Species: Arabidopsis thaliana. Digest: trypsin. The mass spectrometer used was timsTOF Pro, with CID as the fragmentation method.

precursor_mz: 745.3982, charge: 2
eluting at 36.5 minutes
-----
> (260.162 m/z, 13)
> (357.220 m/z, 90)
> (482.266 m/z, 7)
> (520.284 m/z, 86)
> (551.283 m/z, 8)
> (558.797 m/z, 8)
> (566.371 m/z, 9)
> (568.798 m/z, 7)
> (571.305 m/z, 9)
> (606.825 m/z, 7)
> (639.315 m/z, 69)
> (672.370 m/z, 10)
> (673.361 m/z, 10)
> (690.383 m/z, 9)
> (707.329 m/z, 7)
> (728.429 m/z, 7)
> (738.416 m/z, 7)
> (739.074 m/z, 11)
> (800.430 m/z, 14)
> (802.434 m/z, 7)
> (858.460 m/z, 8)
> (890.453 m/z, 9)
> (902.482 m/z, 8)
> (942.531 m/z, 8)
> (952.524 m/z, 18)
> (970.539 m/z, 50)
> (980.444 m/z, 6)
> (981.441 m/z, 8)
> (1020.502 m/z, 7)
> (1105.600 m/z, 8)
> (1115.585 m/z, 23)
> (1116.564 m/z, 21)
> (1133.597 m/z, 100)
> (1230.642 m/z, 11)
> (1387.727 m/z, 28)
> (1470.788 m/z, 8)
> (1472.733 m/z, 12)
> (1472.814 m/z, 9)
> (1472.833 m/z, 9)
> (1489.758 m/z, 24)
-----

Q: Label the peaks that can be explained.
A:
260.16  y2
357.22  y3
482.27  b4-H2O
520.28  y4
558.80  b10-NH3++
571.31  b5
606.83  b11-H2O++
672.37  b12++
673.36  y6-NH3
690.38  y6
800.43  b7
902.48  y8-NH3
942.53  a9
952.52  b9-H2O
970.54  b9
1105.60  a10
1115.59  b10-H2O
1116.56  b10-NH3
1133.60  b10
1230.64  b11

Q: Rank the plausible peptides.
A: {"EIEKATQGIYPLQ": "firm"}

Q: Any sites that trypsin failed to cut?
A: Count: 1. Location: after K4.

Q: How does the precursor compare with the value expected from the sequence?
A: Calculated m/z 745.3985 implies an error of -0.4 ppm.

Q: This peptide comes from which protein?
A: Small ribosomal subunit protein eS1z (RPS3AA, Q9CAV0), residues 196 to 208; number of other genes with the same peptide: 4.

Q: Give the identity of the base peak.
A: At m/z 1133.597 the ion is b10, which denotes the first 10 residues (EIEKATQGIY), charge 1+.